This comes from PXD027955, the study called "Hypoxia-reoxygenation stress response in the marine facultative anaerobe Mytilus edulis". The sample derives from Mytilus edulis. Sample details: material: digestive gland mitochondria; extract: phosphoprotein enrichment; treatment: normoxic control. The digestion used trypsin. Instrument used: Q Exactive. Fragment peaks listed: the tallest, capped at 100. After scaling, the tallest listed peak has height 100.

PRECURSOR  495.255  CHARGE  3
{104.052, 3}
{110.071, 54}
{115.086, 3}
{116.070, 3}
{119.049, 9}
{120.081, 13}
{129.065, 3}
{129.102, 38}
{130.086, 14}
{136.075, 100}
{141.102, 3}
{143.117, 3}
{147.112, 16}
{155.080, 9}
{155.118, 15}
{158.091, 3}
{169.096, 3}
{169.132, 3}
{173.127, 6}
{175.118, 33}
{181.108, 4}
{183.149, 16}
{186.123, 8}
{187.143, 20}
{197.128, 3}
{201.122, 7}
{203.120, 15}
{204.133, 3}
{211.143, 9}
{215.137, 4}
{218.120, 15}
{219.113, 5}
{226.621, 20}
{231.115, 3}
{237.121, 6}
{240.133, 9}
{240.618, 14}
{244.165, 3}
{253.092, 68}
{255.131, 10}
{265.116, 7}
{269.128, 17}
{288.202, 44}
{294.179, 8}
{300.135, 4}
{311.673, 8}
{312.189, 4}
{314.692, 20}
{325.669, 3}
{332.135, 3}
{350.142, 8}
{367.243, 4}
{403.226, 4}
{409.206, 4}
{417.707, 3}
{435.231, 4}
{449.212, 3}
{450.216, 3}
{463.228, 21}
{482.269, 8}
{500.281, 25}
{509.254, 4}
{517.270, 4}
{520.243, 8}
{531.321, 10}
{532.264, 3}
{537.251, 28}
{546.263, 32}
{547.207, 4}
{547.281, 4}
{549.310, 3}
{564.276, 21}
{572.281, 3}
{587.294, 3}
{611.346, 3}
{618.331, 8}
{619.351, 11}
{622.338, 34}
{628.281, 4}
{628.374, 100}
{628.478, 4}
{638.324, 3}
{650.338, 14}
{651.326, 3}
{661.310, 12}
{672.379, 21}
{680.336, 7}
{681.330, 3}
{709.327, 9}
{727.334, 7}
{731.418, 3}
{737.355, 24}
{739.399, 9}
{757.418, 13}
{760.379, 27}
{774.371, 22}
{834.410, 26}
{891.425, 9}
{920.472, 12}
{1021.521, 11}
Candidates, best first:
  ARDHGLPGYNDIR (0.90)
Mods: none
Elemental formula: C63H98N22O20
Residues whose order the peaks leave open: A1-H4
Fragment ions:
110.071  immonium H
136.075  immonium Y
158.091  y1-17
175.118  y1
240.618  b4^2
269.128  b5^2
288.202  y2
325.669  b6^2
403.226  y3
417.707  y7^2
509.254  a5
517.270  y4
537.251  b5
622.338  a6
650.338  b6
680.336  y5
737.355  y6
834.410  y7